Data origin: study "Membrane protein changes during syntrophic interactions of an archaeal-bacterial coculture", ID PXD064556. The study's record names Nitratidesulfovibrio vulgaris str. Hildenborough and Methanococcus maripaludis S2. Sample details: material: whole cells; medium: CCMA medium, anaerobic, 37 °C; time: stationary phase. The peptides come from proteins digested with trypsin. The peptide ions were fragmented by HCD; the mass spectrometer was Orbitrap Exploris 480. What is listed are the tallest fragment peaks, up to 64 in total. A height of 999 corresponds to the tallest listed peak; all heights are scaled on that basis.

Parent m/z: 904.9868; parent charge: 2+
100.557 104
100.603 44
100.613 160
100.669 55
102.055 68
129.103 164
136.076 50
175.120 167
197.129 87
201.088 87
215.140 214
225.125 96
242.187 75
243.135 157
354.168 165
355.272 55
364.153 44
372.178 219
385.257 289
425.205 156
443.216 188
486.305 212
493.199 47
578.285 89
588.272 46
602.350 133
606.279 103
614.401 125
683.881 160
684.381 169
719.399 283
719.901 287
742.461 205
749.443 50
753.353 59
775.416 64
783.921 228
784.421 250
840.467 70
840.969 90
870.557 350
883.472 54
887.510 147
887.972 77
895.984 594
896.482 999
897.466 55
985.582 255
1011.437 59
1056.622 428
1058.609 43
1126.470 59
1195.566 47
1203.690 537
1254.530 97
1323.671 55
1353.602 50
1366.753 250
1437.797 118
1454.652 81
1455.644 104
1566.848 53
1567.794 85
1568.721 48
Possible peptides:
#1 ELEAYFADKQKTPIR | 0.99
Molecular formula: C82H129N21O25; Calculated monoisotopic mass: 1807.9468 Da; Precursor mass error: +6.7 ppm; Share of listed intensity explained: 81%; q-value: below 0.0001; Protein: HesB family selenoprotein (DVU_1382, Q72CA2); Protein's organism: Nitratidesulfovibrio vulgaris; Residues whose order the peaks leave open: P13-I14
Interpreted peaks:
102.06 a1
136.08 immonium Y
175.12 y1
201.09 internal EA
215.14 a2
225.13 b2-H2O
243.14 b2
354.17 b3-H2O
364.15 internal EAY
372.18 b3
385.26 y3
425.21 b4-H2O
443.22 b4
486.31 y4
578.29 a5
588.27 b5-H2O
602.35 y10 2+
606.28 b5
614.40 y5
683.88 y11 2+
684.38 y11 2+ isotope
719.40 y12 2+
719.90 y12 2+ isotope
742.46 y6
753.35 b6
783.92 y13 2+
784.42 y13 2+ isotope
840.47 y14 2+
840.97 y14 2+ isotope
870.56 y7
895.98 p-H2O 2+
896.48 p-H2O 2+ isotope
985.58 y8
1056.62 y9
1195.57 b10
1203.69 y10
1323.67 b11
1366.75 y11
1437.80 y12
1566.85 y13